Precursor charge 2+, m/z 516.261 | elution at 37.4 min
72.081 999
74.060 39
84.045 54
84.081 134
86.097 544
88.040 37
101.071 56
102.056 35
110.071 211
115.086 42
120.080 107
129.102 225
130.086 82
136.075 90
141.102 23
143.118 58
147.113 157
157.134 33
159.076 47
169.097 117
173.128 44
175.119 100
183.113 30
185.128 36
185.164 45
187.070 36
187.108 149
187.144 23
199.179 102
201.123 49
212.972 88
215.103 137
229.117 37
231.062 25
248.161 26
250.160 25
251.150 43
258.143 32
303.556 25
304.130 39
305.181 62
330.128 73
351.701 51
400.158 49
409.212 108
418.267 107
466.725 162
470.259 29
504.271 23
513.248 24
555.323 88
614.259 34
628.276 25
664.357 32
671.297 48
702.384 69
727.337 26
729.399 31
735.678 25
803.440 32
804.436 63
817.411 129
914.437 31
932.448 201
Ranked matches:
#1 TPDHYLGTK: 0.95
Mods: none; Formula: C46H70N12O15; Share of listed intensity explained: 32%; Cleavages seen: 4 of 8; Organism: Bos taurus; Precursor neutral mass: 1030.507 Da; Stretches of unproven order: T1-Y5
Peak annotations: 86.097 imm(L/I), 129.102 y1-H2O, 110.071 imm(H), 147.113 y1, 84.081 imm(K-NH3), 418.267 y4, 136.075 imm(Y), 130.086 y1-NH3, 305.181 y3, 201.123 y4-NH3^2, 74.060 a1, 88.040 imm(D), 614.259 b5, 248.161 y2, 727.337 b6

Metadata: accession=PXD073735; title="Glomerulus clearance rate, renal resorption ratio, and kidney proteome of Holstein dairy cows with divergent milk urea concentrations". This sample is of Bos taurus origin. The protease used was trypsin. What were the spectra measured on? Q Exactive HF.